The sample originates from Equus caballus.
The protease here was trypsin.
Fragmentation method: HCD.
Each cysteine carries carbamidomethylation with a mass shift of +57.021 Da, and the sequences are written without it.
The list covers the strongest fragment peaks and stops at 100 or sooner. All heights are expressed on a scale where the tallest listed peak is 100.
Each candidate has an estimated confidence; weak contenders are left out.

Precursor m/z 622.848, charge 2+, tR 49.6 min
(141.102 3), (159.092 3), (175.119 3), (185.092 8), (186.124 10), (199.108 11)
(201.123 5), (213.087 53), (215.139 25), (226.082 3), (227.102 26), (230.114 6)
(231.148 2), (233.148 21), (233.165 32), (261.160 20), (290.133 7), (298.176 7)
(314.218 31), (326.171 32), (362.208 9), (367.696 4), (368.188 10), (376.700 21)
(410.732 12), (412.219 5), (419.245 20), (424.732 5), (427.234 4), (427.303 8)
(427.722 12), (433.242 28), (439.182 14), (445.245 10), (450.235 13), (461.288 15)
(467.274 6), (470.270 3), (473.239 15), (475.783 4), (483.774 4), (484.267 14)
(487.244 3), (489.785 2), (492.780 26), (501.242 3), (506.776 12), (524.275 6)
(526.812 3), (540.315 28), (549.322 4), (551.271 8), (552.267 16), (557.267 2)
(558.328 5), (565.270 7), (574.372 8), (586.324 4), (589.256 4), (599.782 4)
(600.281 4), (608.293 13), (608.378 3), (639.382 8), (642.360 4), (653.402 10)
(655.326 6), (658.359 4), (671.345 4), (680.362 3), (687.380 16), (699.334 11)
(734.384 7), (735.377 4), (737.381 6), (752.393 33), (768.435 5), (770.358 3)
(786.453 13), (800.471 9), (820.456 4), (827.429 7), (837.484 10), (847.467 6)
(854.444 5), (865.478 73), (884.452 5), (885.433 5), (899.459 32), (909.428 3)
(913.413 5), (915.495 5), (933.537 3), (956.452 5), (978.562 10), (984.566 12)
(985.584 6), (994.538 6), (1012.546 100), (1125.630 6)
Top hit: KGKPEPDIFLT
P(correct): 99%
Mods: none | Formula: C58H93N13O17 | Monoisotopic mass: 1243.6812 Da | Matched intensity: 47% | Cleavages seen: 7 of 10 | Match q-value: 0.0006 | Taxon: Equus caballus | Measured neutral mass: 1243.681 Da | Cleavage: one end was not made by the enzyme | Stretches of unproven order: K1-G2, P4-E5, P6-D7
Annotation: 233.148 = y2; 186.124 = b2; 314.218 = b3; 540.315 = b5; 752.393 = b7; 376.700 = b7 2+; 865.478 = b8; 433.242 = b8 2+; 1012.546 = b9; 506.776 = b9 2+; 1125.630 = b10; 215.139 = y2-H2O; 362.208 = y3-H2O; 734.384 = b7-H2O; 367.696 = b7-H2O 2+; 368.188 = b7-NH3 2+; 847.467 = b8-H2O; 424.732 = b8-NH3 2+; 994.538 = b9-H2O; 837.484 = a8; 326.171 = int PDI; 412.219 = int GKPE; 439.182 = int PEPD; 473.239 = int PDIF; 552.267 = int PEPDI; 586.324 = int PDIFL; 699.334 = int PEPDIF